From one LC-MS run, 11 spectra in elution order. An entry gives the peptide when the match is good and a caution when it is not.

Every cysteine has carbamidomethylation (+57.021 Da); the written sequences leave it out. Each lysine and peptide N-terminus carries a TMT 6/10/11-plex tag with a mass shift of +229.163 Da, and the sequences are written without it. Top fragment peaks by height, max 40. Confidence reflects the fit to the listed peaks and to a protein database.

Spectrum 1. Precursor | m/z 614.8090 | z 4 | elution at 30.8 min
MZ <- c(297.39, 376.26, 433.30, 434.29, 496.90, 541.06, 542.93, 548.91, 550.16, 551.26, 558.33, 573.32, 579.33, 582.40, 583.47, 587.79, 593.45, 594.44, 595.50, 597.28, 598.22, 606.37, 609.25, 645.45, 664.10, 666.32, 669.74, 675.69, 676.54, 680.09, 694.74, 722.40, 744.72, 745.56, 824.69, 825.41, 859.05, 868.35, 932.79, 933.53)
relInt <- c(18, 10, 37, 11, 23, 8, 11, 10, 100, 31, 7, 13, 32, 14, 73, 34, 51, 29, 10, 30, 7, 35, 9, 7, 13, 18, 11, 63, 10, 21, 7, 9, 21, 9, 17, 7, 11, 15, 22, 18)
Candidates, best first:
  SHTGEKPYECSECGK: 0.50
  THSGEKPYECSECGK: 0.40
What each peak is for the leading candidate:
376.26	y1
433.30	y2
593.45	y3
297.39	y3^2
722.40	y4
744.72	b9^2
496.90	b9^3
824.69	b10^2
868.35	b11^2
579.33	b11^3
932.79	b12^2
675.69	b13^3
680.09	b8^2 or y9^2
434.29	y2 isotope

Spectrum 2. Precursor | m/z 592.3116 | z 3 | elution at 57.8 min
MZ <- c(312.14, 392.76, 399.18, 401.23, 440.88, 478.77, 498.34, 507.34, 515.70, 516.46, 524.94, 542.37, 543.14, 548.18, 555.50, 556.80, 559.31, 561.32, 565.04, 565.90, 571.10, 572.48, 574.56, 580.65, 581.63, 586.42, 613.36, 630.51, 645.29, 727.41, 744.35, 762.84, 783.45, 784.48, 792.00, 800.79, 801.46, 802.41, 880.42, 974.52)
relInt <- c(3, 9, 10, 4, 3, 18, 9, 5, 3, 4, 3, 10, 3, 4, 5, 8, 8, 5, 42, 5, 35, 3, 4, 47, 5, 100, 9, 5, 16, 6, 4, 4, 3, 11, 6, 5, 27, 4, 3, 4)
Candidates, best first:
  LAQANGW[+3.9949]GVM[+15.9949]VSHR: 0.90
Precursor mass error: -1.0 ppm
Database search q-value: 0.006
From protein: Alpha-enolase (ENO1, P06733)
What each peak is:
312.14	y2
399.18	y3
498.34	y4
645.29	y5
744.35	y6
401.23	y7^2
524.94	y9^2
542.37	b3
613.36	b4
727.41	b5
784.48	b6
974.52	b7
478.77	b7-H2O^2
507.34	b8-H2O^2
556.80	b9-H2O^2
792.00	b13-H2O^2
586.42	prec-H2O^3

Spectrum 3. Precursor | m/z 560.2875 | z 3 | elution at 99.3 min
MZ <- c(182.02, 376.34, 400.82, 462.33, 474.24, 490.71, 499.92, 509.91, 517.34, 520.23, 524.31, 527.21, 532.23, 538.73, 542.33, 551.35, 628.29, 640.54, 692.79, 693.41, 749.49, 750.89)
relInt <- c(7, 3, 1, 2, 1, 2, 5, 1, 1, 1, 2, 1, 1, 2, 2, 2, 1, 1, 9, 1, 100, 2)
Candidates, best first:
  ILALCM[+15.9949]GNHELY: 0.90
Precursor mass error: -0.9 ppm
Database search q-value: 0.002
What each peak is:
182.02	y1
692.79	b10^2
749.49	b11^2

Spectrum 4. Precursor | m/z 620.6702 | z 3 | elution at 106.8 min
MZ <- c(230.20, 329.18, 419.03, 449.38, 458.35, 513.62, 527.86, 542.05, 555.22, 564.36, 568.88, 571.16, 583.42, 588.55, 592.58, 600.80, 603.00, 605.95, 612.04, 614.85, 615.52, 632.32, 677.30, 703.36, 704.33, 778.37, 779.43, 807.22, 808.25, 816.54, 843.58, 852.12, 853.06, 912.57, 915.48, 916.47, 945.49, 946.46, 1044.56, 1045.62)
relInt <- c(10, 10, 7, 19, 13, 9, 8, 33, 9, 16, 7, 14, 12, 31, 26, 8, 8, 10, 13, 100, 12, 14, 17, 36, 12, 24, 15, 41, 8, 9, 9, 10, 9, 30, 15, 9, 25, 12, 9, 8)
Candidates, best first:
  SFPAAIEHTIQW[+3.9949]AR: 0.85
Precursor mass error: -0.3 ppm
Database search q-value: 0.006
From protein: Ubiquitin-like modifier-activating enzyme 6 (UBA6, A0AVT1)
What each peak is:
564.36	y4
677.30	y5
778.37	y6
915.48	y7
458.35	y7^2
1044.56	y8
632.32	b4
703.36	b5
816.54	b6
945.49	b7
542.05	b8^2
592.58	b9^2
843.58	b13^2
419.03	y3-NH3
449.38	y7-H2O^2
605.95	y10-H2O^2
583.42	b9-H2O^2
704.33	b5 isotope
779.43	y6 isotope
916.47	y7 isotope
946.46	b7 isotope

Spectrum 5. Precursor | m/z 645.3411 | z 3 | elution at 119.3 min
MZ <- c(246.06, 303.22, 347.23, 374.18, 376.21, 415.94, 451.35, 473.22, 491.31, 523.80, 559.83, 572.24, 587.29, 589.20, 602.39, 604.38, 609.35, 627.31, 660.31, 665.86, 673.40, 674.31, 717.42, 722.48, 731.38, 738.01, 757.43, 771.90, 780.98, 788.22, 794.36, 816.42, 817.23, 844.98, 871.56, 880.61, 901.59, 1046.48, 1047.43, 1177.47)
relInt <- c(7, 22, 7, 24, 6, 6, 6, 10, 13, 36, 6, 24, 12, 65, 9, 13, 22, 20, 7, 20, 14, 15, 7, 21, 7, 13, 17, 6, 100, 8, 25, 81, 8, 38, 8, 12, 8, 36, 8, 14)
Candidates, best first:
  TQEQ[+0.9840]LALEMAELTAR: 0.75
  TQ[+0.9840]EQLALEMAELTAR: 0.20
From protein: Moesin (MSN, P26038)
What each peak is for the leading candidate:
246.06	y2
347.23	y3
589.20	y5
660.31	y6
609.35	y11^2
674.31	y12^2
717.42	b4
415.94	b5^2
901.59	b6
451.35	b6^2
673.40	b10^2
738.01	b11^2
794.36	b12^2
844.98	b13^2
880.61	b14^2
871.56	b14-H2O^2
303.22	a1
572.24	b8^2 or y5-NH3

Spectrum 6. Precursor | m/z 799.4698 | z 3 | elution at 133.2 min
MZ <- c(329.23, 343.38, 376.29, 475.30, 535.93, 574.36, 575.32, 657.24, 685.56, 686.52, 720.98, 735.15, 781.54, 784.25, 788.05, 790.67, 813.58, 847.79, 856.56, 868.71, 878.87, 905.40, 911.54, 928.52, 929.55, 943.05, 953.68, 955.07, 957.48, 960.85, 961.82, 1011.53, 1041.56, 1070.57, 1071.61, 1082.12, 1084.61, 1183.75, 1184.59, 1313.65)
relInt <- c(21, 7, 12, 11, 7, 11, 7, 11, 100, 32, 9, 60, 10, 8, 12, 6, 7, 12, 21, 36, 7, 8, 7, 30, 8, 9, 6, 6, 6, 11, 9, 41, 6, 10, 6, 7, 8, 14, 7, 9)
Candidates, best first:
  VPAGNW[+3.9949]VLIEGVDQPIVK: 0.80
What each peak is:
376.29	y1
475.30	y2
343.38	y4^2
813.58	y5
928.52	y6
1084.61	y8
329.23	b1
957.48	b7
1070.57	b8
535.93	b8^2
1183.75	b9
657.24	b10^2
735.15	b12^2
856.56	b14^2
1011.53	b17^2
911.54	y6-NH3
685.56	y4 or b11^2
1071.61	b8 isotope
1184.59	b9 isotope

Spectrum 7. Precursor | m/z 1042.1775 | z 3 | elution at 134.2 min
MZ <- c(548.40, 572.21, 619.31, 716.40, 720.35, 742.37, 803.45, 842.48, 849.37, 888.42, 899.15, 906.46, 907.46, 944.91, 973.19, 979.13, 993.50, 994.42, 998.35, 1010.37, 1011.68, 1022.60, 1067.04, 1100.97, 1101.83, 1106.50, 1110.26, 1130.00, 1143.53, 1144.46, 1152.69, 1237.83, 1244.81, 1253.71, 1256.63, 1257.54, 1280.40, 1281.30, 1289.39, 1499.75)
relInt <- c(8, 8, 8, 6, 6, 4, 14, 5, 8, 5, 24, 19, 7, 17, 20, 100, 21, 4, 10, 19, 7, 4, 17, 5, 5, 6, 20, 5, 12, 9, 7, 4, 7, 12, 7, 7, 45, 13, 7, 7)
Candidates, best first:
  AEGSDVANAVLDGADCIMLSGETAKGD: 0.90
Precursor mass error: +0.0 ppm
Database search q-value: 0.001
From protein: Pyruvate kinase PKM (PKM, P14618)
What each peak is:
548.40	y3
619.31	y4
720.35	y5
906.46	y7
993.50	y8
1106.50	y9
1143.53	b10
572.21	b10^2
1256.63	b11
1499.75	b14
944.91	b17^2
1010.37	b18^2
1110.26	b20^2
1253.71	b23^2
979.13	b25^3
1100.97	b20-H2O^2
1280.40	b24-H2O^2
907.46	y7 isotope
994.42	y8 isotope
1144.46	b10 isotope
1257.54	b11 isotope

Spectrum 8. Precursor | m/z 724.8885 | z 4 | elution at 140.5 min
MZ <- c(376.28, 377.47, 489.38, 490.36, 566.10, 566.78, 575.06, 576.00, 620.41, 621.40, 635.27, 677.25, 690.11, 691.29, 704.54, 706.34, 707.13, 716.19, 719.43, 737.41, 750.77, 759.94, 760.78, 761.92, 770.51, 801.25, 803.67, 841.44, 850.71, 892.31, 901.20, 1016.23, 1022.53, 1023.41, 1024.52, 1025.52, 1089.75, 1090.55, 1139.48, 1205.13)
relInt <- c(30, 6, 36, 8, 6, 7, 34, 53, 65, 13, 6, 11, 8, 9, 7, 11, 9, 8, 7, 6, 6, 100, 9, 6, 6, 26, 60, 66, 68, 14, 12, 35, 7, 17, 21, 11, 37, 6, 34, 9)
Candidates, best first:
  SINPLGGFVHYGEVTN[+0.9840]DFVMLK: 0.50
  SIN[+0.9840]PLGGFVHYGEVTNDFVMLK: 0.25
What each peak is for the leading candidate:
376.28	y1
489.38	y2
620.41	y3
719.43	y4
677.25	y15^3
801.25	b13^2
850.71	b14^2
901.20	b15^2
1016.23	b17^2
1089.75	b18^2
1139.48	b19^2
737.41	b5-NH3
892.31	y13^2 or b15-H2O^2
377.47	y1 isotope
490.36	y2 isotope
621.40	y3 isotope

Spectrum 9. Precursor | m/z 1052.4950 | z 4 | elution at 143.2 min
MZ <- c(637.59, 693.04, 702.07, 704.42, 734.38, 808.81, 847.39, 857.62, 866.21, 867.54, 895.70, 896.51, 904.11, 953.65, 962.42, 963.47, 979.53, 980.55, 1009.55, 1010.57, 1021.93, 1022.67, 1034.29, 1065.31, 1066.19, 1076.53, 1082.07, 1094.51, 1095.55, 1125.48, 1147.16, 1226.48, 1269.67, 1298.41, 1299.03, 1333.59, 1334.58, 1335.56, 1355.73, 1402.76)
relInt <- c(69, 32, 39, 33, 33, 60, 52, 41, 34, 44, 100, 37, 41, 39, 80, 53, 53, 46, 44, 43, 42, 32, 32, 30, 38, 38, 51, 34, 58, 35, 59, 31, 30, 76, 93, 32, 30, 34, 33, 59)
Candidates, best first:
  NADGFIDLEEYIGDMYSHDGNTDEPEWVKTER as its M+3 isotope: 0.85
  NADGFIDLEEYIGDMYSHDGN[+0.9840]TDEPEWVKTER as its M+2 isotope: 0.05
From protein: Calumenin (CALU, O43852)
What each peak is for the leading candidate:
1402.76	y9
1065.31	y16^2
1269.67	y19^2
1298.41	y20^2
734.38	b5
847.39	b6
962.42	b7
1333.59	b10
1082.07	b17^2
963.47	b7 isotope
1334.58	b10 isotope

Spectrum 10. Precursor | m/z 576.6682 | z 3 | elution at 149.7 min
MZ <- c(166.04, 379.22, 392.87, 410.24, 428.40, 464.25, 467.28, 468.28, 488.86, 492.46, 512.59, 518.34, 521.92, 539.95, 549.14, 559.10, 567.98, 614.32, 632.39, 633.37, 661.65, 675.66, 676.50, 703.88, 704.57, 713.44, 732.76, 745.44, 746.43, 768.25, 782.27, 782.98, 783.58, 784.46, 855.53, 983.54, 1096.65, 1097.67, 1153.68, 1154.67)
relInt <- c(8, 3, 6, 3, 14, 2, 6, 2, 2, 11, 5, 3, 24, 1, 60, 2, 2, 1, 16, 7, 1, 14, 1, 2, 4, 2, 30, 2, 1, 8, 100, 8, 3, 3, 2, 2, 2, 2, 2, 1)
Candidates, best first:
  GLIAEAAQLGPVGGVF: 0.90
Precursor mass error: +0.4 ppm
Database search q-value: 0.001
From protein: Fatty acid synthase (FASN, P49327)
What each peak is:
166.04	y1
379.22	y4
632.39	y7
745.44	y8
713.44	b5
784.46	b6
855.53	b7
983.54	b8
492.46	b8^2
1096.65	b9
549.14	b9^2
1153.68	b10
675.66	b12^2
703.88	b13^2
732.76	b14^2
782.27	b15^2
428.40	b7^2 or y9-H2O^2
633.37	y7 isotope
746.43	y8 isotope
1097.67	b9 isotope
1154.67	b10 isotope

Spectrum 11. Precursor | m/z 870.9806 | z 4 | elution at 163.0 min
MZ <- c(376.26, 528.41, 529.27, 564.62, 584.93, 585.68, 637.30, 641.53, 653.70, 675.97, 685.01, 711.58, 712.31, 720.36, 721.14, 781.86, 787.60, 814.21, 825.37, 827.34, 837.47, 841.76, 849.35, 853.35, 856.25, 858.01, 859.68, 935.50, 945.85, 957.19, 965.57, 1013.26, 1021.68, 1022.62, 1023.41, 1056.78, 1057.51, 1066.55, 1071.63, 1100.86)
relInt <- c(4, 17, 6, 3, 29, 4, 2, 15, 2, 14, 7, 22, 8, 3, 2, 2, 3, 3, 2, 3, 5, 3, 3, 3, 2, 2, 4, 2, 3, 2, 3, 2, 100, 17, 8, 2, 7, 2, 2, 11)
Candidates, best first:
  TVLLSIQALLSAPNPDDPLANDVAEQW[+3.9949]K: 0.30
What each peak is:
376.26	y1
1021.68	y16^2
1100.86	y18^2
528.41	b8^2
584.93	b9^2
641.53	b10^2

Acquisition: In terms of species, the sample is from Homo sapiens. Sample details: fraction: 18. For digestion, trypsin was used. Fragmentation: CID; instrument: Orbitrap Fusion Lumos. Fragment m/z values are accurate only to about 0.5.